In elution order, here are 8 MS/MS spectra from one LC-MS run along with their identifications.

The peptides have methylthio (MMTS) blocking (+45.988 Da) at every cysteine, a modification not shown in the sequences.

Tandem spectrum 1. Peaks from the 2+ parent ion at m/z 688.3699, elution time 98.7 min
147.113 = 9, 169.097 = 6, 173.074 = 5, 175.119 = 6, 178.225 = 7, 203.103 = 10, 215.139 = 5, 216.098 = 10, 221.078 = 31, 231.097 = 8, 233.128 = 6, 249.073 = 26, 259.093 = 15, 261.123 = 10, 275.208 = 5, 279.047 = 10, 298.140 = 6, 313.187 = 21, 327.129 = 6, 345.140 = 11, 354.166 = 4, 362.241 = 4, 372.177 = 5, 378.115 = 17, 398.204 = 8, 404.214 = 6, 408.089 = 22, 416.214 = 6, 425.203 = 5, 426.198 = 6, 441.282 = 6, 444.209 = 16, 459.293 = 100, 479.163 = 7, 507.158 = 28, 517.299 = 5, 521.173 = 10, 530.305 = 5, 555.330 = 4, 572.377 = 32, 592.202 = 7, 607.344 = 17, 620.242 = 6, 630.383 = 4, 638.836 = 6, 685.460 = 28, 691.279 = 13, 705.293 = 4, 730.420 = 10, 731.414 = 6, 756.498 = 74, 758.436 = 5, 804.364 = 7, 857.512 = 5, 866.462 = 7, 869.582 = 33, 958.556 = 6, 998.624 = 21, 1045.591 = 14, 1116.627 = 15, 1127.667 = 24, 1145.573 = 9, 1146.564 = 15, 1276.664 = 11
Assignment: VCEEIAIIPSKK (prob. 99%)
PTMs: only the fixed ones | Formula: C60H106N14O18S2 | Bonds covered: 11 of 11 | Species: Mus musculus | Residues whose order the peaks leave open: none
Peak identities:
147.113 = 9 y1+, 169.097 = 6 n/a, 173.074 = 5 n/a, 175.119 = 6 n/a, 178.225 = 7 n/a, 203.103 = 10 n/a, 215.139 = 5 n/a, 216.098 = 10 n/a, 221.078 = 31 a2+, 231.097 = 8 EE-CO internal, 233.128 = 6 n/a, 249.073 = 26 b2+, 259.093 = 15 EE internal, 261.123 = 10 n/a, 275.208 = 5 y2+, 279.047 = 10 CE internal, 298.140 = 6 n/a, 313.187 = 21 PSK internal, 327.129 = 6 n/a, 345.140 = 11 n/a, 354.166 = 4 EEI-H2O internal, 362.241 = 4 y3+, 372.177 = 5 EEI internal, 378.115 = 17 b3+, 398.204 = 8 n/a, 404.214 = 6 n/a, 408.089 = 22 CEE internal, 416.214 = 6 n/a, 425.203 = 5 n/a, 426.198 = 6 n/a, 441.282 = 6 y4-H2O+, 444.209 = 16 n/a, 459.293 = 100 y4+, 479.163 = 7 a4+, 507.158 = 28 b4+, 517.299 = 5 n/a, 521.173 = 10 CEEI internal, 530.305 = 5 n/a, 555.330 = 4 y10-H2O++, 572.377 = 32 y5+, 592.202 = 7 n/a, 607.344 = 17 n/a, 620.242 = 6 b5+, 630.383 = 4 n/a, 638.836 = 6 y11++, 685.460 = 28 y6+, 691.279 = 13 b6+, 705.293 = 4 n/a, 730.420 = 10 n/a, 731.414 = 6 n/a, 756.498 = 74 y7+, 758.436 = 5 n/a, 804.364 = 7 b7+, 857.512 = 5 n/a, 866.462 = 7 n/a, 869.582 = 33 y8+, 958.556 = 6 n/a, 998.624 = 21 y9+, 1045.591 = 14 n/a, 1116.627 = 15 n/a, 1127.667 = 24 y10+, 1145.573 = 9 n/a, 1146.564 = 15 n/a, 1276.664 = 11 y11+

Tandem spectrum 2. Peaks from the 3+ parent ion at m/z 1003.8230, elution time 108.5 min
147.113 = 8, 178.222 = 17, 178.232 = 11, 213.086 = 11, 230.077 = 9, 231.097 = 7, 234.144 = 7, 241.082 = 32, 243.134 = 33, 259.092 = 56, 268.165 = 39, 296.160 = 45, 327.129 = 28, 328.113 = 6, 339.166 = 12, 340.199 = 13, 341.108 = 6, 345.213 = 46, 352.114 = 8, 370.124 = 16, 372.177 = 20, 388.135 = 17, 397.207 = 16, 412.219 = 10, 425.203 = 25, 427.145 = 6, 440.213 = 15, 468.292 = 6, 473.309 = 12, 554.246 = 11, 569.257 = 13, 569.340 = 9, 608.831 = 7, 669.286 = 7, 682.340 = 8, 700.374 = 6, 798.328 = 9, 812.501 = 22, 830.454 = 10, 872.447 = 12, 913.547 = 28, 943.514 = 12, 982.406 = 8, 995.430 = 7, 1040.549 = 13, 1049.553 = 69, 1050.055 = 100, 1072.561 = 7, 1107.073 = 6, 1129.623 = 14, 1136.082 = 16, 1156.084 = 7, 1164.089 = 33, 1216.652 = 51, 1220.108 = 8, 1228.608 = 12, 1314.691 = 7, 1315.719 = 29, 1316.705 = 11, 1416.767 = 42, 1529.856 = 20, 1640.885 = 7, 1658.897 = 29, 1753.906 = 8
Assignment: (-17.03)-QAIEEEGGDPDNIELTVSTDTPNKKPTK (prob. 99%)
PTMs: cyclisation to pyroglutamate on the N-terminus | Formula: C127H205N33O51 | Bonds covered: 18 of 27 | Species: Mus musculus | Residues whose order the peaks leave open: Q1-I3, P10-D11, N12-I13, T19-D20, P22-K24, P26-T27
Peak identities:
147.113 = 8 y1+, 178.222 = 17 n/a, 178.232 = 11 n/a, 213.086 = 11 DP internal, 230.077 = 9 DN internal, 231.097 = 7 EE-CO internal, 234.144 = 7 n/a, 241.082 = 32 EE-H2O internal, 243.134 = 33 IE internal, 259.092 = 56 EE internal, 268.165 = 39 a3+, 296.160 = 45 b3+, 327.129 = 28 PDN internal, 328.113 = 6 DPD internal, 339.166 = 12 n/a, 340.199 = 13 PNK internal, 341.108 = 6 n/a, 345.213 = 46 y3+, 352.114 = 8 n/a, 370.124 = 16 EEE-H2O internal, 372.177 = 20 IEE internal, 388.135 = 17 EEE internal, 397.207 = 16 a4+, 412.219 = 10 n/a, 425.203 = 25 b4+, 427.145 = 6 n/a, 440.213 = 15 PDNI internal, 468.292 = 6 PNKK internal, 473.309 = 12 y4+, 554.246 = 11 b5+, 569.257 = 13 PDNIE internal, 569.340 = 9 n/a, 608.831 = 7 y11++, 669.286 = 7 n/a, 682.340 = 8 PDNIEL internal, 700.374 = 6 y13-NH3++, 798.328 = 9 n/a, 812.501 = 22 y7+, 830.454 = 10 n/a, 872.447 = 12 n/a, 913.547 = 28 y8+, 943.514 = 12 y17++, 982.406 = 8 n/a, 995.430 = 7 n/a, 1040.549 = 13 y19-H2O++, 1049.553 = 69 y19++, 1050.055 = 100 y19++ isotope, 1072.561 = 7 n/a, 1107.073 = 6 y20++, 1129.623 = 14 y10+, 1136.082 = 16 n/a, 1156.084 = 7 n/a, 1164.089 = 33 y22++, 1216.652 = 51 y11+, 1220.108 = 8 y23-NH3++, 1228.608 = 12 y23++, 1314.691 = 7 n/a, 1315.719 = 29 y12+, 1316.705 = 11 n/a, 1416.767 = 42 y13+, 1529.856 = 20 y14+, 1640.885 = 7 y15-H2O+, 1658.897 = 29 y15+, 1753.906 = 8 n/a

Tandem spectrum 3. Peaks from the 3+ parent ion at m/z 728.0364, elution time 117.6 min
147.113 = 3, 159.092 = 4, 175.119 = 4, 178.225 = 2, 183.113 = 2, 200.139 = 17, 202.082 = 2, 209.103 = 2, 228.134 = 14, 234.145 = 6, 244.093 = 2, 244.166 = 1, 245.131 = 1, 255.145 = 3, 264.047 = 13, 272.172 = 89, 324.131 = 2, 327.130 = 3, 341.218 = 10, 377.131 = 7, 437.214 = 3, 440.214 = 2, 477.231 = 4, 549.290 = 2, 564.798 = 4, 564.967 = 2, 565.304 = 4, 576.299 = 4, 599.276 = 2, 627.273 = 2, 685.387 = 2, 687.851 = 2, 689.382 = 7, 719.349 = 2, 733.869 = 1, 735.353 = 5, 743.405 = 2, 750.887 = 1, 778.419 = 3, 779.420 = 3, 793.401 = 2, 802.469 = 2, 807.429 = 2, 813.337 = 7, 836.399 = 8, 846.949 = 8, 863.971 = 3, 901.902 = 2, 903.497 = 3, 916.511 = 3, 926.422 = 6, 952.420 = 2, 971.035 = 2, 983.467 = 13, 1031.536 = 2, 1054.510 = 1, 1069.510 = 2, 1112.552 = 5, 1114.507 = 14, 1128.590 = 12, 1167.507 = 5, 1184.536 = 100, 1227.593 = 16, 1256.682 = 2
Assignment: CNILHADIKPDNILVNESK (prob. 99%)
PTMs: only the fixed ones | Formula: C93H156N26O30S2 | Bonds covered: 15 of 18 | Residues whose order the peaks leave open: C1-N2, A6-D7, N16-E17
Peak identities:
147.113 = 3 y1+, 159.092 = 4 n/a, 175.119 = 4 n/a, 178.225 = 2 n/a, 183.113 = 2 n/a, 200.139 = 17 n/a, 202.082 = 2 n/a, 209.103 = 2 n/a, 228.134 = 14 n/a, 234.145 = 6 y2+, 244.093 = 2 n/a, 244.166 = 1 n/a, 245.131 = 1 n/a, 255.145 = 3 n/a, 264.047 = 13 b2+, 272.172 = 89 n/a, 324.131 = 2 HAD internal, 327.130 = 3 PDN internal, 341.218 = 10 n/a, 377.131 = 7 b3+, 437.214 = 3 LHAD internal, 440.214 = 2 PDNI internal, 477.231 = 4 y4+, 549.290 = 2 n/a, 564.798 = 4 y10++, 564.967 = 2 n/a, 565.304 = 4 y10++ isotope, 576.299 = 4 y5+, 599.276 = 2 a5+, 627.273 = 2 b5+, 685.387 = 2 y12++, 687.851 = 2 n/a, 689.382 = 7 y6+, 719.349 = 2 n/a, 733.869 = 1 n/a, 735.353 = 5 n/a, 743.405 = 2 n/a, 750.887 = 1 n/a, 778.419 = 3 y14++, 779.420 = 3 n/a, 793.401 = 2 n/a, 802.469 = 2 y7+, 807.429 = 2 n/a, 813.337 = 7 b7+, 836.399 = 8 n/a, 846.949 = 8 y15++, 863.971 = 3 n/a, 901.902 = 2 n/a, 903.497 = 3 y16++, 916.511 = 3 y8+, 926.422 = 6 b8+, 952.420 = 2 n/a, 971.035 = 2 n/a, 983.467 = 13 n/a, 1031.536 = 2 y9+, 1054.510 = 1 b9+, 1069.510 = 2 n/a, 1112.552 = 5 n/a, 1114.507 = 14 n/a, 1128.590 = 12 y10+, 1167.507 = 5 n/a, 1184.536 = 100 n/a, 1227.593 = 16 n/a, 1256.682 = 2 y11+
Looks chimeric with: NILMFTGETEATK [z=2] - b2+ 228.134, b3+ 341.218, y5+ 549.290, y7+ 735.353, y8+ 836.399, y9+ 983.467, y10+ 1114.507, y11+ 1227.593

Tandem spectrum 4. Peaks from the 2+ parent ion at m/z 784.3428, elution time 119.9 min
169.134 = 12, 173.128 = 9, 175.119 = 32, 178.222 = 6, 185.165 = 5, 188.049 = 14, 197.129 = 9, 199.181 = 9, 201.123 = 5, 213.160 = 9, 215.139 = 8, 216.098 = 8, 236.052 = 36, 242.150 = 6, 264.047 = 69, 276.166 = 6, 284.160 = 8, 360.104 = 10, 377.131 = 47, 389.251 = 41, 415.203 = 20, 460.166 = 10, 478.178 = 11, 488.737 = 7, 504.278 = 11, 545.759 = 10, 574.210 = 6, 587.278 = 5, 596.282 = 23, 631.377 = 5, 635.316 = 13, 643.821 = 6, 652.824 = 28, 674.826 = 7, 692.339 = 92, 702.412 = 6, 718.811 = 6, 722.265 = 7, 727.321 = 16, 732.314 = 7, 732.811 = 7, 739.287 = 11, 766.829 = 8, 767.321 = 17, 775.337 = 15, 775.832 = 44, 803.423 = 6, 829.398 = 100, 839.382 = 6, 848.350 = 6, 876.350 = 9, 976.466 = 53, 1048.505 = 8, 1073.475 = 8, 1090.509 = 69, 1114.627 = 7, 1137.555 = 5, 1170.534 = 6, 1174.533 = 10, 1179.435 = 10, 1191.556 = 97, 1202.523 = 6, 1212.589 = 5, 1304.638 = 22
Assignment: NCLTNFHGMDLTR (prob. 99%)
PTMs: only the fixed ones | Formula: C64H102N20O20S3 | Bonds covered: 12 of 12 | Residues whose order the peaks leave open: none
Peak identities:
169.134 = 12 n/a, 173.128 = 9 n/a, 175.119 = 32 y1+, 178.222 = 6 n/a, 185.165 = 5 n/a, 188.049 = 14 n/a, 197.129 = 9 LT-H2O internal, 199.181 = 9 n/a, 201.123 = 5 n/a, 213.160 = 9 n/a, 215.139 = 8 LT internal, 216.098 = 8 TN internal, 236.052 = 36 a2+, 242.150 = 6 n/a, 264.047 = 69 b2+, 276.166 = 6 y2+, 284.160 = 8 n/a, 360.104 = 10 b3-NH3+, 377.131 = 47 b3+, 389.251 = 41 y3+, 415.203 = 20 y7++, 460.166 = 10 b4-H2O+, 478.178 = 11 b4+, 488.737 = 7 y8++, 504.278 = 11 y4+, 545.759 = 10 y9++, 574.210 = 6 b5-H2O+, 587.278 = 5 y10-H2O++, 596.282 = 23 y10++, 631.377 = 5 n/a, 635.316 = 13 y5+, 643.821 = 6 y11-H2O++, 652.824 = 28 y11++, 674.826 = 7 n/a, 692.339 = 92 y6+, 702.412 = 6 n/a, 718.811 = 6 y12-NH3++, 722.265 = 7 b6-NH3+, 727.321 = 16 y12++, 732.314 = 7 n/a, 732.811 = 7 n/a, 739.287 = 11 b6+, 766.829 = 8 n/a, 767.321 = 17 n/a, 775.337 = 15 precursor-H2O++, 775.832 = 44 precursor-NH3++, 803.423 = 6 n/a, 829.398 = 100 y7+, 839.382 = 6 n/a, 848.350 = 6 a7+, 876.350 = 9 b7+, 976.466 = 53 y8+, 1048.505 = 8 n/a, 1073.475 = 8 y9-NH3+, 1090.509 = 69 y9+, 1114.627 = 7 n/a, 1137.555 = 5 n/a, 1170.534 = 6 n/a, 1174.533 = 10 y10-NH3+, 1179.435 = 10 b10+, 1191.556 = 97 y10+, 1202.523 = 6 n/a, 1212.589 = 5 n/a, 1304.638 = 22 y11+

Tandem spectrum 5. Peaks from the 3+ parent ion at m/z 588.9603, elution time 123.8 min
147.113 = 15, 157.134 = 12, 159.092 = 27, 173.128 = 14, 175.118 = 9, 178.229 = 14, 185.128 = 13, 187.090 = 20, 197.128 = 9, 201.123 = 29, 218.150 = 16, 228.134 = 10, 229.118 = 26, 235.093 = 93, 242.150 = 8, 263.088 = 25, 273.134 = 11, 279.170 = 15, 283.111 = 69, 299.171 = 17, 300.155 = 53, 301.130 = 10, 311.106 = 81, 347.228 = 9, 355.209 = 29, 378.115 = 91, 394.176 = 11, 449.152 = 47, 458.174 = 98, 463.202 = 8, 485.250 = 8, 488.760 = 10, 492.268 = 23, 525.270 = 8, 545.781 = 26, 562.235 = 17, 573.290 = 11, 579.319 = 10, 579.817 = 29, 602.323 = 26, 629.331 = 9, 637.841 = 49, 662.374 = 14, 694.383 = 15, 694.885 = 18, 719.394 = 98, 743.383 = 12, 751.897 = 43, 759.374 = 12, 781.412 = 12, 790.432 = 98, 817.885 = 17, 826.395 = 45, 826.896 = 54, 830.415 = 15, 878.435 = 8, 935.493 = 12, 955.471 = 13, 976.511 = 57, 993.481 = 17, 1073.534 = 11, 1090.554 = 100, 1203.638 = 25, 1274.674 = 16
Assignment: ICDIAINWAGGLHHAK (prob. 99%)
PTMs: only the fixed ones | Formula: C78H121N23O20S2 | Bonds covered: 14 of 15 | Species: Mus musculus | Residues whose order the peaks leave open: G11-L12
Peak identities:
147.113 = 15 y1+, 157.134 = 12 IA-CO internal, 159.092 = 27 imm W, 173.128 = 14 n/a, 175.118 = 9 n/a, 178.229 = 14 n/a, 185.128 = 13 IA internal, 187.090 = 20 n/a, 197.128 = 9 n/a, 201.123 = 29 y2-NH3+, 218.150 = 16 y2+, 228.134 = 10 IN internal, 229.118 = 26 DI internal, 235.093 = 93 a2+, 242.150 = 8 n/a, 263.088 = 25 b2+, 273.134 = 11 NW-CO internal, 279.170 = 15 n/a, 283.111 = 69 n/a, 299.171 = 17 AIN internal, 300.155 = 53 DIA internal, 301.130 = 10 NW internal, 311.106 = 81 n/a, 347.228 = 9 n/a, 355.209 = 29 y3+, 378.115 = 91 b3+, 394.176 = 11 n/a, 449.152 = 47 CDIA internal, 458.174 = 98 n/a, 463.202 = 8 n/a, 485.250 = 8 AINW internal, 488.760 = 10 y9++, 492.268 = 23 y4+, 525.270 = 8 n/a, 545.781 = 26 y10++, 562.235 = 17 b5+, 573.290 = 11 n/a, 579.319 = 10 n/a, 579.817 = 29 n/a, 602.323 = 26 y11++, 629.331 = 9 y12-NH3++, 637.841 = 49 y12++, 662.374 = 14 y6+, 694.383 = 15 y13++, 694.885 = 18 y13++ isotope, 719.394 = 98 y7+, 743.383 = 12 y14-NH3++, 751.897 = 43 y14++, 759.374 = 12 n/a, 781.412 = 12 n/a, 790.432 = 98 y8+, 817.885 = 17 y15-NH3++, 826.395 = 45 y15++, 826.896 = 54 y15++ isotope, 830.415 = 15 n/a, 878.435 = 8 n/a, 935.493 = 12 n/a, 955.471 = 13 n/a, 976.511 = 57 y9+, 993.481 = 17 n/a, 1073.534 = 11 y10-NH3+, 1090.554 = 100 y10+, 1203.638 = 25 y11+, 1274.674 = 16 y12+

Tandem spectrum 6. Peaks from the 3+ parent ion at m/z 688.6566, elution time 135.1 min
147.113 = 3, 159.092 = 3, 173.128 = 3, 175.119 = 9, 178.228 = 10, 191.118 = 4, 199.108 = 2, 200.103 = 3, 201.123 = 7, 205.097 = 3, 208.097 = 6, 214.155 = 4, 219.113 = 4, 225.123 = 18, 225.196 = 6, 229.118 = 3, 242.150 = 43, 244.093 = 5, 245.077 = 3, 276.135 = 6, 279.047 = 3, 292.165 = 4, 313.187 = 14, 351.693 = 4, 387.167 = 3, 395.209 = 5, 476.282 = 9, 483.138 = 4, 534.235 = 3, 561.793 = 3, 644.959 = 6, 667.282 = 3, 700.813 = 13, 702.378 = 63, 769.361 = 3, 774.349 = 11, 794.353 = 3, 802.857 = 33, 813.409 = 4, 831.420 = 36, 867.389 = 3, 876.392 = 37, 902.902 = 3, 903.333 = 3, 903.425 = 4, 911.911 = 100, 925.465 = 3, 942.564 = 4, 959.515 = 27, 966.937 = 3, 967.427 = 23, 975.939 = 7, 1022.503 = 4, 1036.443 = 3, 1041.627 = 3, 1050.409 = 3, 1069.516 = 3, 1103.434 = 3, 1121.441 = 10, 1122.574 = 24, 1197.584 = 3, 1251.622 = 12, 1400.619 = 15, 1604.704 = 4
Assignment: LQAFGFCEYKEPESTLR (prob. 99%)
PTMs: only the fixed ones | Formula: C92H138N22O28S2 | Bonds covered: 13 of 16 | Species: Mus musculus | Residues whose order the peaks leave open: P12-E13, S14-L16
Peak identities:
147.113 = 3 n/a, 159.092 = 3 n/a, 173.128 = 3 n/a, 175.119 = 9 y1+, 178.228 = 10 n/a, 191.118 = 4 AF-CO internal, 199.108 = 2 n/a, 200.103 = 3 QA internal, 201.123 = 7 n/a, 205.097 = 3 FG internal, 208.097 = 6 n/a, 214.155 = 4 a2+, 219.113 = 4 AF internal, 225.123 = 18 b2-NH3+, 225.196 = 6 n/a, 229.118 = 3 n/a, 242.150 = 43 b2+, 244.093 = 5 n/a, 245.077 = 3 n/a, 276.135 = 6 AFG internal, 279.047 = 3 CE internal, 292.165 = 4 YK internal, 313.187 = 14 b3+, 351.693 = 4 y6++, 387.167 = 3 n/a, 395.209 = 5 n/a, 476.282 = 9 y4+, 483.138 = 4 GFCE internal, 534.235 = 3 n/a, 561.793 = 3 y9++, 644.959 = 6 n/a, 667.282 = 3 n/a, 700.813 = 13 y11++, 702.378 = 63 y6+, 769.361 = 3 n/a, 774.349 = 11 y12++, 794.353 = 3 n/a, 802.857 = 33 y13++, 813.409 = 4 y7-H2O+, 831.420 = 36 y7+, 867.389 = 3 y14-H2O++, 876.392 = 37 y14++, 902.902 = 3 y15-H2O++, 903.333 = 3 n/a, 903.425 = 4 n/a, 911.911 = 100 y15++, 925.465 = 3 n/a, 942.564 = 4 n/a, 959.515 = 27 y8+, 966.937 = 3 y16-H2O++, 967.427 = 23 y16-NH3++, 975.939 = 7 y16++, 1022.503 = 4 n/a, 1036.443 = 3 n/a, 1041.627 = 3 n/a, 1050.409 = 3 n/a, 1069.516 = 3 n/a, 1103.434 = 3 n/a, 1121.441 = 10 n/a, 1122.574 = 24 y9+, 1197.584 = 3 n/a, 1251.622 = 12 y10+, 1400.619 = 15 y11+, 1604.704 = 4 y13+

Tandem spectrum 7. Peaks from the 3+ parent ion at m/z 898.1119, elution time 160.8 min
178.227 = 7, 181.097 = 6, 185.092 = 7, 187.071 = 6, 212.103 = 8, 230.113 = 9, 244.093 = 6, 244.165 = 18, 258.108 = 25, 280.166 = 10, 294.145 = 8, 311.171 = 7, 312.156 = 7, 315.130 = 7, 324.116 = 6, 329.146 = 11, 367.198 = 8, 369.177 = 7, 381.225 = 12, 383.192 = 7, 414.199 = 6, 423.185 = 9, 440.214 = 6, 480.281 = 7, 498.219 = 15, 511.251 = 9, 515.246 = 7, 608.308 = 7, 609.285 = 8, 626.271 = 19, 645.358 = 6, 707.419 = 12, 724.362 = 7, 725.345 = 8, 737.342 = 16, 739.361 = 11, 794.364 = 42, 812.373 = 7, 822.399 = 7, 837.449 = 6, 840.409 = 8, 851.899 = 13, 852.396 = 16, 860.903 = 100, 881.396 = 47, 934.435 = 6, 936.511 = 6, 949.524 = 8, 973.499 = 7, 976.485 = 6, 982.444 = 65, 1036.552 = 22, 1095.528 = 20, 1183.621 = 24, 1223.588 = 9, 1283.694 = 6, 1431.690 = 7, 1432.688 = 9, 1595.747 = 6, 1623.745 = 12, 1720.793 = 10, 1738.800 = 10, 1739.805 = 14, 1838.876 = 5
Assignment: QTVADQVLVGSYCVFSNQGGLVHPK (prob. 90%)
PTMs: only the fixed ones | Formula: C118H186N32O36S2 | Bonds covered: 10 of 24 | Species: Mus musculus | Residues whose order the peaks leave open: Q1-T2, V3-D5, Q6-V9, G10-Y12, C13-V14, N17-Q18, G19-V22, P24-K25
Peak identities:
178.227 = 7 n/a, 181.097 = 6 n/a, 185.092 = 7 n/a, 187.071 = 6 AD internal, 212.103 = 8 b2-H2O+, 230.113 = 9 b2+, 244.093 = 6 DQ internal, 244.165 = 18 y2+, 258.108 = 25 n/a, 280.166 = 10 n/a, 294.145 = 8 n/a, 311.171 = 7 b3-H2O+, 312.156 = 7 b3-NH3+, 315.130 = 7 ADQ internal, 324.116 = 6 n/a, 329.146 = 11 n/a, 367.198 = 8 n/a, 369.177 = 7 n/a, 381.225 = 12 y3+, 383.192 = 7 b4-NH3+, 414.199 = 6 VADQ internal, 423.185 = 9 n/a, 440.214 = 6 n/a, 480.281 = 7 n/a, 498.219 = 15 b5-NH3+, 511.251 = 9 n/a, 515.246 = 7 b5+, 608.308 = 7 n/a, 609.285 = 8 n/a, 626.271 = 19 b6-NH3+, 645.358 = 6 n/a, 707.419 = 12 y7+, 724.362 = 7 b7-H2O+, 725.345 = 8 b7-NH3+, 737.342 = 16 n/a, 739.361 = 11 n/a, 794.364 = 42 n/a, 812.373 = 7 n/a, 822.399 = 7 n/a, 837.449 = 6 b8-H2O+, 840.409 = 8 n/a, 851.899 = 13 n/a, 852.396 = 16 n/a, 860.903 = 100 y16-H2O++, 881.396 = 47 n/a, 934.435 = 6 n/a, 936.511 = 6 b9-H2O+, 949.524 = 8 y9+, 973.499 = 7 n/a, 976.485 = 6 n/a, 982.444 = 65 n/a, 1036.552 = 22 y10+, 1095.528 = 20 n/a, 1183.621 = 24 y11+, 1223.588 = 9 y23-NH3++, 1283.694 = 6 n/a, 1431.690 = 7 y13+, 1432.688 = 9 y13+ isotope, 1595.747 = 6 n/a, 1623.745 = 12 n/a, 1720.793 = 10 y16-H2O+, 1738.800 = 10 y16+, 1739.805 = 14 y16+ isotope, 1838.876 = 5 n/a

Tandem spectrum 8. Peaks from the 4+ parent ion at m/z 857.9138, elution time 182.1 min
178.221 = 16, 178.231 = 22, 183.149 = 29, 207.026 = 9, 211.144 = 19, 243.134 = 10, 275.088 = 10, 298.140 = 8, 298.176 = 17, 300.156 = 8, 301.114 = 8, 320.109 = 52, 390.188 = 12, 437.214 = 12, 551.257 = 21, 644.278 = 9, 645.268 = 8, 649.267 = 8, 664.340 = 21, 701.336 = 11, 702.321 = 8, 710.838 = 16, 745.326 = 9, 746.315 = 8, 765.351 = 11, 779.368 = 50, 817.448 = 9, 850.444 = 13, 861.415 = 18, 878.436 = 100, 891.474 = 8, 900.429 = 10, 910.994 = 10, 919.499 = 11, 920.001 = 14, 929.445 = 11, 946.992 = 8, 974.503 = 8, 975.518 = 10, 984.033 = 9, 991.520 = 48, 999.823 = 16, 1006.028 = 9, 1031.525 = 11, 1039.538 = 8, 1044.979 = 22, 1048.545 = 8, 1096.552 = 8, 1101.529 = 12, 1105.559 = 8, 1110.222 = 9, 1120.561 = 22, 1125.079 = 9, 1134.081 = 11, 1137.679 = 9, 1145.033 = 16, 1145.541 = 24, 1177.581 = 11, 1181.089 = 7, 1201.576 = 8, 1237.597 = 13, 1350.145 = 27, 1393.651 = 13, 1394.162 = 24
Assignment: CGLLPISPEALSLGDVAYHDYHGILVDEEEK (prob. 90%)
PTMs: only the fixed ones | Formula: C152H234N36O50S2 | Bonds covered: 12 of 30 | Species: Mus musculus | Residues whose order the peaks leave open: C1-G2, L4-I6, P8-A10, G14-H22, L25-V26, D27-K31
Peak identities:
178.221 = 16 n/a, 178.231 = 22 n/a, 183.149 = 29 n/a, 207.026 = 9 b2+, 211.144 = 19 n/a, 243.134 = 10 n/a, 275.088 = 10 n/a, 298.140 = 8 PEA internal, 298.176 = 17 PIS internal, 300.156 = 8 n/a, 301.114 = 8 n/a, 320.109 = 52 b3+, 390.188 = 12 n/a, 437.214 = 12 n/a, 551.257 = 21 n/a, 644.278 = 9 n/a, 645.268 = 8 n/a, 649.267 = 8 y5+, 664.340 = 21 n/a, 701.336 = 11 n/a, 702.321 = 8 n/a, 710.838 = 16 n/a, 745.326 = 9 n/a, 746.315 = 8 n/a, 765.351 = 11 n/a, 779.368 = 50 n/a, 817.448 = 9 n/a, 850.444 = 13 n/a, 861.415 = 18 y7+, 878.436 = 100 n/a, 891.474 = 8 n/a, 900.429 = 10 y24+++, 910.994 = 10 n/a, 919.499 = 11 n/a, 920.001 = 14 n/a, 929.445 = 11 y25+++, 946.992 = 8 n/a, 974.503 = 8 y8+, 975.518 = 10 n/a, 984.033 = 9 n/a, 991.520 = 48 n/a, 999.823 = 16 n/a, 1006.028 = 9 n/a, 1031.525 = 11 y9+, 1039.538 = 8 n/a, 1044.979 = 22 y18++, 1048.545 = 8 n/a, 1096.552 = 8 n/a, 1101.529 = 12 y19++, 1105.559 = 8 n/a, 1110.222 = 9 n/a, 1120.561 = 22 n/a, 1125.079 = 9 n/a, 1134.081 = 11 n/a, 1137.679 = 9 n/a, 1145.033 = 16 y20++, 1145.541 = 24 y20++ isotope, 1177.581 = 11 n/a, 1181.089 = 7 n/a, 1201.576 = 8 y21++, 1237.597 = 13 n/a, 1350.145 = 27 y24++, 1393.651 = 13 y25++, 1394.162 = 24 y25++ isotope

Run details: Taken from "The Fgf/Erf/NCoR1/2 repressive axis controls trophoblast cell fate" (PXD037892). This one is from Mus musculus. Sample details: strain: TSGFP trophoblast stem cell line; material: trophoblast stem cells; genotype: Tbl1x-3xFlag overexpression; treatment: PD0325901; dose: 3 µM; extract: anti-FLAG co-immunoprecipitation of nuclear extract, on-bead digest; method: Orbitrap Fusion Lumos. Enzymatic digestion was performed using trypsin. The spectra were recorded with HCD fragmentation.